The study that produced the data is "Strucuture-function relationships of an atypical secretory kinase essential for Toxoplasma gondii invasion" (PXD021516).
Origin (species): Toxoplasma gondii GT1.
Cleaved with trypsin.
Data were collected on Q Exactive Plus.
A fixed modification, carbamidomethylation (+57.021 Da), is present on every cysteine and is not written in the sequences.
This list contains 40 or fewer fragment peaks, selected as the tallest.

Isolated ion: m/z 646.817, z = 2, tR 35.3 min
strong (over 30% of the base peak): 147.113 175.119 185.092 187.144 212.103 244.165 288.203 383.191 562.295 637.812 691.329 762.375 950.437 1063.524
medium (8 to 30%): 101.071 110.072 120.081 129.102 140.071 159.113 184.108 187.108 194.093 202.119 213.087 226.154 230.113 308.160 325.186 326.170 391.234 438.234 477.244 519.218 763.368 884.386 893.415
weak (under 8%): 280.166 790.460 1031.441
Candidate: QTLGMAEGNFPK
Est. probability: 99%
Runners-up: none in contention
Modifications: none
Molecular formula: C56H89N15O18S
Calculated mass: 1291.6231 Da
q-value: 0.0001
Source protein: Alanine--tRNA ligase (TGGT1_219540, S7WHV1)
Residues: 600-611
Neutral mass: 1291.619 Da
Residues whose order the peaks leave open: Q1-T2, A6-E7, G8-N9
Annotation: 244.165 (y2), 762.375 (y7), 950.437 (y9), 383.191 (b4-NH3), 212.103 (b2-H2O), 637.812 (precursor-H2O++), 562.295 (y5), 1063.524 (y10), 147.113 (y1), 326.170 (b3-NH3), 129.102 (y1-H2O), 230.113 (b2), 226.154 (y2-H2O), 120.081 (imm F), 101.071 (a1), 884.386 (b9-H2O), 893.415 (y8), 391.234 (y3), 213.087 (b2-NH3), 325.186 (b3-H2O), 202.119 (a2)